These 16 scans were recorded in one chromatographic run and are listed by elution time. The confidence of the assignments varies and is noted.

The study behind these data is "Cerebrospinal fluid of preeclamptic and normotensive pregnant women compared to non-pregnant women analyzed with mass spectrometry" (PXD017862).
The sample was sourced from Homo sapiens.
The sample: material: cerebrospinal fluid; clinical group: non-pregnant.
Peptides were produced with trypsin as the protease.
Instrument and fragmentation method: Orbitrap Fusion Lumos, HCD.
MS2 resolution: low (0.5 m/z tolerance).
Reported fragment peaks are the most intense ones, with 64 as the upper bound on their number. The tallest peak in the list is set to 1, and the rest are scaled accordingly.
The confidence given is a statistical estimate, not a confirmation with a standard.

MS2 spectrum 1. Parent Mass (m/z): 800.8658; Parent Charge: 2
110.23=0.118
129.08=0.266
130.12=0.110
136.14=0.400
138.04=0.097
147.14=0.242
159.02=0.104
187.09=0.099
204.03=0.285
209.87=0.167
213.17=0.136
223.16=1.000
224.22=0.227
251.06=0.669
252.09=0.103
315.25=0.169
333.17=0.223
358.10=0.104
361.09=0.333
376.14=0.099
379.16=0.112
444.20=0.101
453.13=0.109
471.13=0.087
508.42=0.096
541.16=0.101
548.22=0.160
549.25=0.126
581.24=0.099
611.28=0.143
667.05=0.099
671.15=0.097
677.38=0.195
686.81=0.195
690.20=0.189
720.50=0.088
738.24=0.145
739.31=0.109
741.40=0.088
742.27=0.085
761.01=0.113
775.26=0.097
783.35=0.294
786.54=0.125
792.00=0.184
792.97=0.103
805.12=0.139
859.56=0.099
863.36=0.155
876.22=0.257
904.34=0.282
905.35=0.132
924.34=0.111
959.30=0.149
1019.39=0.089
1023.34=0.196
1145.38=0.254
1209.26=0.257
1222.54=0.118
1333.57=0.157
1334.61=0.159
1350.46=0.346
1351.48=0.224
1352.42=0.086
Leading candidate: HIQETEWQSQ(deam)EGK [possible] or HIQETEWQ(deam)SQEGK [possible]
The peaks do not settle the modification site.
Explained peaks (top candidate):
129.08,y1-H2O
147.14,y1
159.02,W immonium
187.09,y2-NH3
204.03,y2
223.16,a2
251.06,b2
333.17,y3
361.09,b3-H2O
379.16,b3
444.20,y4-H2O
508.42,b4
581.24,a5
677.38,y6
738.24,b6
792.00,p-H2O^2+
863.36,y7
924.34,b7
1222.54,y10
1333.57,y11-NH3
1334.61,y11-NH3 iso1
1350.46,y11
1351.48,y11 iso1

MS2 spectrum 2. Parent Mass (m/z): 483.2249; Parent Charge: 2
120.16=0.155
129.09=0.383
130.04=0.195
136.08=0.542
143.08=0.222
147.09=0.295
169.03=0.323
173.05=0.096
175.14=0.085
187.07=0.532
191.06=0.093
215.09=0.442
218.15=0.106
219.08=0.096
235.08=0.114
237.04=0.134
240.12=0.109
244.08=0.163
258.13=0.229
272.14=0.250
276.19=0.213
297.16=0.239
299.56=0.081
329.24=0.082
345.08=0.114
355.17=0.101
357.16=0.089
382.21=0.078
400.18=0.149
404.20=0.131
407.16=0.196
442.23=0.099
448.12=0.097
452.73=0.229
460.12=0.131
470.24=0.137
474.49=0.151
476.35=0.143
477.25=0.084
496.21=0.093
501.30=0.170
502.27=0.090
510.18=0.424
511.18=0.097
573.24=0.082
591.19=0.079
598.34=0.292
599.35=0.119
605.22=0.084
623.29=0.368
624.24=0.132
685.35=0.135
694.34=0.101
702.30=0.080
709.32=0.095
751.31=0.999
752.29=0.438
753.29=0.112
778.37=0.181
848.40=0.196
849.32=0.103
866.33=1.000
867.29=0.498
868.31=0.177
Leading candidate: VDGALCMEK [confident]
Explained peaks:
129.09,y1-H2O
147.09,y1
187.07,a2
215.09,b2
244.08,a3
258.13,y2-H2O
272.14,b3
276.19,y2
407.16,y3
474.49,p-H2O^2+
510.18,y4
511.18,y4 iso1
605.22,y5-H2O
623.29,y5
624.24,y5 iso1
694.34,y6
751.31,y7
752.29,y7 iso1
866.33,y8
867.29,y8 iso1

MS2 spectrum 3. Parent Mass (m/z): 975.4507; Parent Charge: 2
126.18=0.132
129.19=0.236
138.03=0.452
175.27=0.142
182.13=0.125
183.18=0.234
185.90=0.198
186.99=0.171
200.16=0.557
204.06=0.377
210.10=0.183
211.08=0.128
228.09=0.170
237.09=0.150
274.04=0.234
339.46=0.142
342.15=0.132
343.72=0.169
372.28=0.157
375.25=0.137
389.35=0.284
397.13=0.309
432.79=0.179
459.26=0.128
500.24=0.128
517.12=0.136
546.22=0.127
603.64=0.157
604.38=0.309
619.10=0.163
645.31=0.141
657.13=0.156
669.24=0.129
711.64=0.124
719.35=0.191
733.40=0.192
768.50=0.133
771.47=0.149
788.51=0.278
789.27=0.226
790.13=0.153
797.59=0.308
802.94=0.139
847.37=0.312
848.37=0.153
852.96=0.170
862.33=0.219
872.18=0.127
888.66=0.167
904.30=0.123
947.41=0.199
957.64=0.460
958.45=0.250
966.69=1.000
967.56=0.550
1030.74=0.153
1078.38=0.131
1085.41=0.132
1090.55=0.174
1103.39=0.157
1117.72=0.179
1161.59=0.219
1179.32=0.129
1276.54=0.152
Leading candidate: QVEGMEDWKQDSQLQ(deam)K [probable]
Explained peaks:
129.19,y1-H2O
200.16,a2
210.10,b2-H2O
228.09,b2
389.35,y3
397.13,b4-NH3
500.24,y4-NH3
604.38,y5
719.35,y6
789.27,b7
797.59,y13^2+
847.37,y7
848.37,y7 iso1
947.41,a8
966.69,p-H2O^2+
1085.41,b9-H2O
1103.39,b9
1161.59,y9
1276.54,y10

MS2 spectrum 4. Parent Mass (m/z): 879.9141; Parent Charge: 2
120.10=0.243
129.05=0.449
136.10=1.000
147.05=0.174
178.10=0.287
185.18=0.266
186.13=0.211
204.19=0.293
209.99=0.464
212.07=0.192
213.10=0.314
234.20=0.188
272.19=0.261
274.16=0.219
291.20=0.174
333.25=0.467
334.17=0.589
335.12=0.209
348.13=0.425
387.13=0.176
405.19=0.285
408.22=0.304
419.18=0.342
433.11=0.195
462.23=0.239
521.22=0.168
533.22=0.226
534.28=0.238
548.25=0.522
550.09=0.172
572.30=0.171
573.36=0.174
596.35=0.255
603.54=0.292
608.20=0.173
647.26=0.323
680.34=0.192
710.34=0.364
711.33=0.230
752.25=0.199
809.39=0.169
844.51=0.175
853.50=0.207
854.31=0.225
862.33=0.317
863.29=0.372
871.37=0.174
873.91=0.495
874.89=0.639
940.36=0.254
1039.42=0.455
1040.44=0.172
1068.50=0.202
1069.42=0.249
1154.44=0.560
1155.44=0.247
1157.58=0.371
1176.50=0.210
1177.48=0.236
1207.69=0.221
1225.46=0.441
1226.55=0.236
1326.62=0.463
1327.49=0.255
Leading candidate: LGYVTADGETSGSITCGK [confident]
Explained peaks:
129.05,y1-H2O
136.10,Y immonium
147.05,y1
204.19,y2
334.17,b3
405.19,a4
408.22,y4
433.11,b4
521.22,y5
534.28,b5
608.20,y6
752.25,y8
853.50,y9
1039.42,y11
1040.44,y11 iso1
1154.44,y12
1155.44,y12 iso1
1225.46,y13
1226.55,y13 iso1
1326.62,y14
1327.49,y14 iso1

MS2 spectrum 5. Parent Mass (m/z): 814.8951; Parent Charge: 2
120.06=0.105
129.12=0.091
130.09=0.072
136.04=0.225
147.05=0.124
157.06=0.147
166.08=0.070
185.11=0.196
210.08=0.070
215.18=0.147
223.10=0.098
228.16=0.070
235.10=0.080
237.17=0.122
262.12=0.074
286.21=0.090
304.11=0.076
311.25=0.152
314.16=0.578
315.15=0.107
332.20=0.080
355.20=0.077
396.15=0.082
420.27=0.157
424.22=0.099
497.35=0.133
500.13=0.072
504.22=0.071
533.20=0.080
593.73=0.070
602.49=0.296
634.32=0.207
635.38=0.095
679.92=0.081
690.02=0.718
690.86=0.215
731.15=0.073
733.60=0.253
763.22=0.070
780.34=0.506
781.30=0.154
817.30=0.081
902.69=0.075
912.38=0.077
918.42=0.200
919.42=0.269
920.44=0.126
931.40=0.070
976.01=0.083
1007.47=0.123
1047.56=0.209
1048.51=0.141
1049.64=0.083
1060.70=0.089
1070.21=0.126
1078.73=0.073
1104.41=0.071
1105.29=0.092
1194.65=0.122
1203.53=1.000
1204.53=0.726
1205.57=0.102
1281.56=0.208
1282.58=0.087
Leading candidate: YSPSFQ(deam)GQVTISADK [possible] or YSPSFQGQ(deam)VTISADK [possible]
The peaks do not settle the modification site.
Explained peaks (top candidate):
120.06,F immonium
129.12,y1-H2O
147.05,y1
223.10,a2
262.12,y2
420.27,y4
533.20,y5
634.32,y6
635.38,y6 iso1
690.02,y13^2+
918.42,y9
1047.56,y10
1048.51,y10 iso1
1194.65,y11
1281.56,y12
1282.58,y12 iso1

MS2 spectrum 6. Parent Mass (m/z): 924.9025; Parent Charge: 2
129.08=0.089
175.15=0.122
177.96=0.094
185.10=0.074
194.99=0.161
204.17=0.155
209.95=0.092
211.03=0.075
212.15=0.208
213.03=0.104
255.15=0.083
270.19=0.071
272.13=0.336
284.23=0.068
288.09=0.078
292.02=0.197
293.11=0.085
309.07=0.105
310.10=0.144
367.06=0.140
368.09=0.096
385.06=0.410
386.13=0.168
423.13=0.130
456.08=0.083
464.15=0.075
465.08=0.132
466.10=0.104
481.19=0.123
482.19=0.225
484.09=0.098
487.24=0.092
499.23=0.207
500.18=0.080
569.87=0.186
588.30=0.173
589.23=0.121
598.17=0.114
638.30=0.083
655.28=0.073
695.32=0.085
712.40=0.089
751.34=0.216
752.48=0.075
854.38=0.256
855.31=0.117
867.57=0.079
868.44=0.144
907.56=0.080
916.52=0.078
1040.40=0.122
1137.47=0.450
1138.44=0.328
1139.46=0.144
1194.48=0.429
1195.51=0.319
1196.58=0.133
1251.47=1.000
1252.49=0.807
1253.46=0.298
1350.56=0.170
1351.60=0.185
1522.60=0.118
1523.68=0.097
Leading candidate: NPDGDVGGPWCYTTNPR [confident]
Explained peaks:
175.15,y1
194.99,b2-NH3
212.15,b2
255.15,y2-NH3
272.13,y2
309.07,b3-H2O
310.10,b3-NH3
367.06,b4-NH3
481.19,b5-H2O
482.19,b5-NH3
487.24,y4
499.23,b5
500.18,b5 iso1
588.30,y5
598.17,b6
638.30,b7-NH3
655.28,b7
695.32,b8-NH3
712.40,b8
751.34,y6
752.48,y6 iso1
854.38,y7
855.31,y7 iso1
1040.40,y8
1137.47,y9
1138.44,y9 iso1
1194.48,y10
1195.51,y10 iso1
1251.47,y11
1252.49,y11 iso1
1350.56,y12
1522.60,y14
1523.68,y14 iso1

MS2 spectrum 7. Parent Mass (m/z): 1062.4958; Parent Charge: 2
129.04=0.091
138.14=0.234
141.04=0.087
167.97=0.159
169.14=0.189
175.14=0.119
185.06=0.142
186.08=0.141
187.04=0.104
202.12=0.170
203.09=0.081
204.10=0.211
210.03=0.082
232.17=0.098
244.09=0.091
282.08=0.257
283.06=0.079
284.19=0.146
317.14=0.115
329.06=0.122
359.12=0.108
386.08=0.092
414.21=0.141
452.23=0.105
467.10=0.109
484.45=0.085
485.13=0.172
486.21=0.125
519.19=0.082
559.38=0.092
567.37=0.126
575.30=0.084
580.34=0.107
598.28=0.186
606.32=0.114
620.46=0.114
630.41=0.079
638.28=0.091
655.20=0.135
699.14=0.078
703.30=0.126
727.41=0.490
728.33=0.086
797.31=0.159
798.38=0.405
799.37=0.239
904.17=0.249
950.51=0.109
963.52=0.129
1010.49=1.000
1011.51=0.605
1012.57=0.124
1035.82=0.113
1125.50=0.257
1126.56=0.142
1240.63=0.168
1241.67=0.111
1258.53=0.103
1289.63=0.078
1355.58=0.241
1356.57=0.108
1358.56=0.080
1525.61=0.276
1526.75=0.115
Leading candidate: NSDPALGLDDDPDAPAAQ(deam)LAR picked at isotope +1 [probable]
Explained peaks:
175.14,y1
185.06,b2-NH3
202.12,b2
317.14,b3
359.12,y3
386.08,a4
414.21,b4
467.10,b5-H2O
485.13,b5
559.38,y5
580.34,b6-H2O
598.28,b6
630.41,y6
638.28,b7-NH3
655.20,b7
727.41,y7
728.33,y7 iso1
798.38,y8
799.37,y8 iso1
904.17,y18^2+
1010.49,y10
1011.51,y10 iso1
1125.50,y11
1126.56,y11 iso1
1240.63,y12
1241.67,y12 iso1
1355.58,y13
1356.57,y13 iso1
1525.61,y15
1526.75,y15 iso1

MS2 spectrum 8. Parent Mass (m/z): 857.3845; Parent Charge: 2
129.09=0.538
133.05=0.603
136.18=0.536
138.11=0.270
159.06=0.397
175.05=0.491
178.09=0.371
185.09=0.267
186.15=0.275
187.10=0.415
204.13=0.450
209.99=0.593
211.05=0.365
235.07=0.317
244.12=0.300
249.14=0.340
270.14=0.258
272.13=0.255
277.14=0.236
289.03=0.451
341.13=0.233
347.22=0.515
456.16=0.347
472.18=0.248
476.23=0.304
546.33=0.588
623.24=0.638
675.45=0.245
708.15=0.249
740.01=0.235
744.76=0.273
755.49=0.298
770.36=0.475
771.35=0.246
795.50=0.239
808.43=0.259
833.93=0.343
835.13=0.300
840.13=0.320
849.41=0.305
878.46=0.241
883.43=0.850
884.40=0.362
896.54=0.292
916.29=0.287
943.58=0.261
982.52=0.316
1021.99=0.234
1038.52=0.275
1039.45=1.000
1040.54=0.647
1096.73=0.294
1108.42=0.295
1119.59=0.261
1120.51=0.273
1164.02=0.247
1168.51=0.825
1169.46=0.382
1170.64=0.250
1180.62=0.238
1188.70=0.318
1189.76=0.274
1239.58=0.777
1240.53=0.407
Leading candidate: GEC(cam)QAEGVLFFQ(deam)GDR [probable]
Explained peaks:
159.06,a2
175.05,y1
187.10,b2
272.13,y2-H2O
347.22,y3 or b3
476.23,y4
546.33,b5
623.24,y5
675.45,b6 or y12-H2O^2+
755.49,y13-H2O^2+
770.36,y6
771.35,y6 iso1
883.43,y7
884.40,y7 iso1
982.52,y8
1039.45,y9
1040.54,y9 iso1
1168.51,y10
1169.46,y10 iso1
1239.58,y11
1240.53,y11 iso1

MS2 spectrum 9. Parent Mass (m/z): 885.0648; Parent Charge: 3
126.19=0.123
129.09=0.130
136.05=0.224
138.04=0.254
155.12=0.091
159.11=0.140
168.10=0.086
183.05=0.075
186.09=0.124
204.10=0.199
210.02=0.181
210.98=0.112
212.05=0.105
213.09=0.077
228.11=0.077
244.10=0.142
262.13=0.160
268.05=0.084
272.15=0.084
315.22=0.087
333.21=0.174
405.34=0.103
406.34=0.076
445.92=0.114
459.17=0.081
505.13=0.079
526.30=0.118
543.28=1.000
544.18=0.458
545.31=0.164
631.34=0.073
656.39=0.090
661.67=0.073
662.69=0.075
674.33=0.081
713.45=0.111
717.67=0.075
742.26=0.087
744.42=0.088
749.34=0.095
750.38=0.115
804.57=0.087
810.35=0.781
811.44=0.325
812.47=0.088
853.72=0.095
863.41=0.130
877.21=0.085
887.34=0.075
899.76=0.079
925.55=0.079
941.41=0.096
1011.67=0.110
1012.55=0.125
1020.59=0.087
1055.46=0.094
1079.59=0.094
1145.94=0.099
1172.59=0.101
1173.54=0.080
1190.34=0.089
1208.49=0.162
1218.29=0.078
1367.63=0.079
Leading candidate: WSGQTAIC(cam)DNGAGYC(cam)SN(deam)PGIPIGTR [probable]
Explained peaks:
136.05,Y immonium
159.11,W immonium
272.15,y5^2+
315.22,y3-H2O
333.21,y3
459.17,b4
526.30,y5-NH3
543.28,y5
544.18,y5 iso1
656.39,y6
713.45,y7
744.42,b7
810.35,y8
811.44,y8 iso1
887.34,b8-NH3
925.55,y9
1012.55,y10
1172.59,y11
1190.34,b11 or y23^2+

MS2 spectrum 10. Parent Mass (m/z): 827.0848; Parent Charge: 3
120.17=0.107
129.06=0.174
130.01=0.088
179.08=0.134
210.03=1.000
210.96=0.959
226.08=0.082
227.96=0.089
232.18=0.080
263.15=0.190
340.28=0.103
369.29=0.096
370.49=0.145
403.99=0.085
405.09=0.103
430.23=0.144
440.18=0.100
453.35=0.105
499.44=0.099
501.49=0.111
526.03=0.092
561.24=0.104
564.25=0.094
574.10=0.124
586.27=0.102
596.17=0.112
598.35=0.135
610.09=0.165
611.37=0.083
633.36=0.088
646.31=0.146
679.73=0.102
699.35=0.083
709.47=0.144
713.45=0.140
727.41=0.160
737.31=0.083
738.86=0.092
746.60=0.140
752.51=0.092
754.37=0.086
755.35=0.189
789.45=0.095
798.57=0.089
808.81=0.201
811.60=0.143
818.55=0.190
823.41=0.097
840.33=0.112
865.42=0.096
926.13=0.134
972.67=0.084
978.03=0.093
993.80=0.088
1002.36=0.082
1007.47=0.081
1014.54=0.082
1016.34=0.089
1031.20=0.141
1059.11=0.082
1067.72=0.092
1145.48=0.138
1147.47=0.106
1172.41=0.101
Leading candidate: GPRGETGPAGRPGEVGPPGPPGPAGEK picked at isotope +1 [possible]
Explained peaks:
129.06,y1-H2O
596.17,b13^2+
598.35,b6
738.86,b16^2+
752.51,y8 or b8
823.41,b9

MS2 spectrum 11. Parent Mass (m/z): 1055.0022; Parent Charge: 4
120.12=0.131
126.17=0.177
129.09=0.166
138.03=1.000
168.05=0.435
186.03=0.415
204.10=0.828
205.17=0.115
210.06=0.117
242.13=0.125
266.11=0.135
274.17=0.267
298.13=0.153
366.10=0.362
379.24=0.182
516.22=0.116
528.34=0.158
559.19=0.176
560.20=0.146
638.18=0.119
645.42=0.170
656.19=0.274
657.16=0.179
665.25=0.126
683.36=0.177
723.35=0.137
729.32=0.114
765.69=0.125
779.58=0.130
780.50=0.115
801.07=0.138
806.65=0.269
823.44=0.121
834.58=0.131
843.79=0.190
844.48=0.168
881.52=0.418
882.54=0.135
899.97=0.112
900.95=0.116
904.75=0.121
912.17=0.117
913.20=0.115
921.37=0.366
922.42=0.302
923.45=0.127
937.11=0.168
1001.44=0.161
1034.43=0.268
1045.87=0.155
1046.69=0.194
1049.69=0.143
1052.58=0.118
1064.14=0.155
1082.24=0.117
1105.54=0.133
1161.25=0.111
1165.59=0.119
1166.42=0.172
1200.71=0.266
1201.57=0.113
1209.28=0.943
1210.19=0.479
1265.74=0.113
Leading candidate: TPFVTHPGYDTGN(deam)GIQLPGTSGQQPSVGQQMIFEEHGFR picked at isotope +1 [probable]
Explained peaks:
120.12,F immonium
379.24,y3
516.22,y4
528.34,b5-H2O
645.42,y5
683.36,b6
723.35,b14^2+
806.65,y22^3+
881.52,y15^2+
921.37,y7
1034.43,y8
1165.59,y9
1209.28,y22^2+
1265.74,y23^2+

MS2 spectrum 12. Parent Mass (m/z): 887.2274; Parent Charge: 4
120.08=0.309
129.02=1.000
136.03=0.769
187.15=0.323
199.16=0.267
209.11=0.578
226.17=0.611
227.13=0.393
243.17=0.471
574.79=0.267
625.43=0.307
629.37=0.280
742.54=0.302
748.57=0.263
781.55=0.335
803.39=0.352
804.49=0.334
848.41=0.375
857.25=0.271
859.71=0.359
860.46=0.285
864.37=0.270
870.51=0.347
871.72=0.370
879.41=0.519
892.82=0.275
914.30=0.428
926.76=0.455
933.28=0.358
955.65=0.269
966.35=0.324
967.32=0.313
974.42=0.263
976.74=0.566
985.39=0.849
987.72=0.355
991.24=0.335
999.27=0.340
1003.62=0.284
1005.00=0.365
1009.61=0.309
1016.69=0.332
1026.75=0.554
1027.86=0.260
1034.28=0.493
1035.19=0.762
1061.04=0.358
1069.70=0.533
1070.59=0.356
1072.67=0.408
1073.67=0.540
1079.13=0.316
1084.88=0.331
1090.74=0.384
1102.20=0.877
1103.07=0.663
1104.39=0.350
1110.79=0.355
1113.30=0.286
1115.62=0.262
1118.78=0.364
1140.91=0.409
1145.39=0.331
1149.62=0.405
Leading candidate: NKPEVLEVTLNRPFLFAVYDQSATALHFLGR [possible]
Explained peaks:
120.08,F immonium
136.03,Y immonium
243.17,b2
629.37,y5
742.54,y6
914.30,y8
985.39,y9 or b17^2+
1026.75,y27^3+
1069.70,y28^3+
1072.67,y10
1102.20,y29^3+

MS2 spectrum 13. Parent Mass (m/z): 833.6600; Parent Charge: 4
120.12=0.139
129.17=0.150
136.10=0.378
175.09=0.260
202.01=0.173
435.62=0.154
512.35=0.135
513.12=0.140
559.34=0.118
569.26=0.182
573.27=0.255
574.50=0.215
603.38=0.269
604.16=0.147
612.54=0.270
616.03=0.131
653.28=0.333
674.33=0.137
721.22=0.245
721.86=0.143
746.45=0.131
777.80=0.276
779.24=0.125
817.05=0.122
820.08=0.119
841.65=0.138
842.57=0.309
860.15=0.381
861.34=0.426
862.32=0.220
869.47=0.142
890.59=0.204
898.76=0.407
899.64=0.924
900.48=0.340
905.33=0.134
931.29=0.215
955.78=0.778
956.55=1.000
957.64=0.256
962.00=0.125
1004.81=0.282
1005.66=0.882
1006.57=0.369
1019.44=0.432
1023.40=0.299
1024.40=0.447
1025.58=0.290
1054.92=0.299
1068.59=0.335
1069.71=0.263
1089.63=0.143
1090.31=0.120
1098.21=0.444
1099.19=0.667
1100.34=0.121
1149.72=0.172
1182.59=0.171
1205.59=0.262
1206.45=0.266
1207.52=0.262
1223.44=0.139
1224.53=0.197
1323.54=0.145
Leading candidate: unknown

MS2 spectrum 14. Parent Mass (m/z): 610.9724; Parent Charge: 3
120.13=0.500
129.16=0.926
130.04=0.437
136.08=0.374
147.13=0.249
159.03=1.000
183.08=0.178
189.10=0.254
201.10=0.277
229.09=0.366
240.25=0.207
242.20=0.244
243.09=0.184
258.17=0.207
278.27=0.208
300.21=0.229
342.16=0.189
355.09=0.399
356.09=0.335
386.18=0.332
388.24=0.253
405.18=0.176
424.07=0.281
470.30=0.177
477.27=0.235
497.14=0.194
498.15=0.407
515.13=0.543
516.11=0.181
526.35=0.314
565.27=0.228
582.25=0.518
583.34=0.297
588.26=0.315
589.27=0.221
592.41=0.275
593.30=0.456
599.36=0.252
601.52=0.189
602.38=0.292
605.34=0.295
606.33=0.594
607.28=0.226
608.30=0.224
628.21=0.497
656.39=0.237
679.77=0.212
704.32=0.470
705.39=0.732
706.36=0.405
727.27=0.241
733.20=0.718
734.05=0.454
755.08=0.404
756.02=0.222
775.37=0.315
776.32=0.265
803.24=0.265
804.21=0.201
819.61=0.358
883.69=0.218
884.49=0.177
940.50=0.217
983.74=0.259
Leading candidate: LDLQEINNWVQ(deam)AQMK [likely] or LDLQEIN(deam)NWVQAQMK [unlikely] or LDLQEINNWVQAQ(deam)MK [unlikely]
The peaks do not settle the modification site.
Explained peaks (top candidate):
129.16,y1-H2O
147.13,y1
159.03,W immonium
201.10,a2
229.09,b2
278.27,y2
342.16,b3
388.24,y3-H2O
470.30,b4
477.27,y4
588.26,y5-H2O
599.36,b5
605.34,p-H2O^3+
606.33,y5
607.28,y5 iso1
705.39,y6
706.36,y6 iso1
940.50,b8

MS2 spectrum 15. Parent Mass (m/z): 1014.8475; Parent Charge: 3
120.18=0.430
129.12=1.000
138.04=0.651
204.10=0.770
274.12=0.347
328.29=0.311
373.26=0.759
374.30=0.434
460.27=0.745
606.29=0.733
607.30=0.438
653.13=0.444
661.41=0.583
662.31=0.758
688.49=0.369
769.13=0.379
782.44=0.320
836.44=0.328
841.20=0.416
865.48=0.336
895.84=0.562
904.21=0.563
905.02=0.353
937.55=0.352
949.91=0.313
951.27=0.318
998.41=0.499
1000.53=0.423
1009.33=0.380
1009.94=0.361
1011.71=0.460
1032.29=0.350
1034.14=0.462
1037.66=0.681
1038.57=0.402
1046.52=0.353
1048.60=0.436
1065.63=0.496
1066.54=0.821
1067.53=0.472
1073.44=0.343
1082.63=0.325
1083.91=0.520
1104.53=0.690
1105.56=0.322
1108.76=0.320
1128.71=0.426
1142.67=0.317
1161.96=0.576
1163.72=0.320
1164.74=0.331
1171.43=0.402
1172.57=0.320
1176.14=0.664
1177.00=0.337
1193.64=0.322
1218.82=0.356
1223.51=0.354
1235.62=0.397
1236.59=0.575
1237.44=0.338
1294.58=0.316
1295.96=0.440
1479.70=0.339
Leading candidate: FRIEDGFSLKEQLQDMGLVDLFSPEK picked at isotope +1 [possible] or FRIEDGFSLKEQLQ(deam)DMGLVDLFSPEK [unlikely]
Explained peaks (top candidate):
120.18,F immonium
129.12,y1-H2O
373.26,y3
460.27,y4
607.30,y5
661.41,b5
782.44,b13^2+
865.48,b7
904.21,b15^2+
1065.63,b9
1104.53,y10
1105.56,y10 iso1
1193.64,b10
1235.62,y11

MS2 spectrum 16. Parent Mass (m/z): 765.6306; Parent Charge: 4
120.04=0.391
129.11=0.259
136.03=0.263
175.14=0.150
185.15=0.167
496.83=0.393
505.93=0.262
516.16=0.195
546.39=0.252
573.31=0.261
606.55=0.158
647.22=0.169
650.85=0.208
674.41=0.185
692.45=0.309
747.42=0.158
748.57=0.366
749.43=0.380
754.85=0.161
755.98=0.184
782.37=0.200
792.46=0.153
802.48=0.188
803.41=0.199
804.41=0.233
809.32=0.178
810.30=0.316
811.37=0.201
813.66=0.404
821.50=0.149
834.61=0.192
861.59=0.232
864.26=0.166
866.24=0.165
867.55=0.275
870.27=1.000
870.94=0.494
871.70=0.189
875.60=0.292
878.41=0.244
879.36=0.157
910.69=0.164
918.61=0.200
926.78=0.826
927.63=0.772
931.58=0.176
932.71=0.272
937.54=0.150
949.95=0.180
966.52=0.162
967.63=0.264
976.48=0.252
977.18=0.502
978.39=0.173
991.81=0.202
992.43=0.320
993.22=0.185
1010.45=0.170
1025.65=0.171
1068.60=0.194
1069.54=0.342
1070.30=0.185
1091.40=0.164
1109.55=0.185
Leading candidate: MPCAEDYLSVVLNQLCVLHEKTPVSDR [confident]
Explained peaks:
136.03,Y immonium
175.14,y1
573.31,y5
647.22,b6
674.41,y6
692.45,y12^2+
782.37,b14^2+ or a7
802.48,y7
810.30,b7
811.37,b7 iso1
870.27,y15^2+
926.78,y16^2+
931.58,y8
976.48,y17^2+
977.18,y26^3+
992.43,b9-H2O
1010.45,b9
1025.65,y18^2+
1068.60,y9
1069.54,y19^2+
1091.40,b10-H2O
1109.55,b10